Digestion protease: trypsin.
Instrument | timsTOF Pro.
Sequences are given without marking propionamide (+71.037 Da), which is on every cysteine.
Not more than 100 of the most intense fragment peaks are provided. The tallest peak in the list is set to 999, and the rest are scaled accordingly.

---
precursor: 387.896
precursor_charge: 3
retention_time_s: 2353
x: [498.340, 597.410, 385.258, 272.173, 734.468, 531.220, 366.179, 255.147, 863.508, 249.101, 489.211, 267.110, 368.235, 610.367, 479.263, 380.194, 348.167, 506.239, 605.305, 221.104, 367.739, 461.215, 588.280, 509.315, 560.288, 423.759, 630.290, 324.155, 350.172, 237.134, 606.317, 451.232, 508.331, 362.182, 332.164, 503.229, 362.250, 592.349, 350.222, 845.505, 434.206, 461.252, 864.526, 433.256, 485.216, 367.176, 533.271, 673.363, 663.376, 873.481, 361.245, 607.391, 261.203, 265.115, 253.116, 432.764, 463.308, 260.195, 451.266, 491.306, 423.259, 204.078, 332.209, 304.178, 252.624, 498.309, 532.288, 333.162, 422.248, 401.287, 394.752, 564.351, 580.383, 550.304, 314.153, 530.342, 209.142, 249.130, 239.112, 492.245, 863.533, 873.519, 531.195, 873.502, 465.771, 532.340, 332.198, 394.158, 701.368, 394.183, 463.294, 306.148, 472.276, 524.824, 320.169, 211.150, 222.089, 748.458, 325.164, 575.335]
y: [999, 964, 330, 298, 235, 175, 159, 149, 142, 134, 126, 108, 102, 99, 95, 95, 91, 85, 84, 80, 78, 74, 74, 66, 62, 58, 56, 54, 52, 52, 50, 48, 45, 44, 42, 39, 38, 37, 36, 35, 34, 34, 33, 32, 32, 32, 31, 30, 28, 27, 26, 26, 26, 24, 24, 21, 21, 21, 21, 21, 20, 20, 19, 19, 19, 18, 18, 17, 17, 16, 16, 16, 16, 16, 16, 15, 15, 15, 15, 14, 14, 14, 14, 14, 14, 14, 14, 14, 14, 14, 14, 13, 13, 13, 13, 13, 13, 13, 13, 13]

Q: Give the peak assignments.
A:
ion	m/z
y4	498.340
y5	597.410
y3	385.258
y2	272.173
y6	734.468
internal EHV	366.179
y2-NH3	255.147
y7	863.508
internal EH-H2O	249.101
internal EH	267.110
y3-NH3	368.235
internal IEHV	479.263
internal IEH	380.194
internal EHV-H2O	348.167
y6++	367.739
internal HV	237.134
internal AIEH	451.232
internal IEH-H2O	362.182
internal HVI	350.222
y7-H2O	845.505
b8-NH3	873.481
internal HVII	463.308
y7-H2O++	423.259
y5-NH3	580.383
internal HV-CO	209.142

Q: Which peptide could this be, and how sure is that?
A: NAIEHVIIPR - almost certain

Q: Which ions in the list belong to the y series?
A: y2, y3, y4, y5, y6 and y7.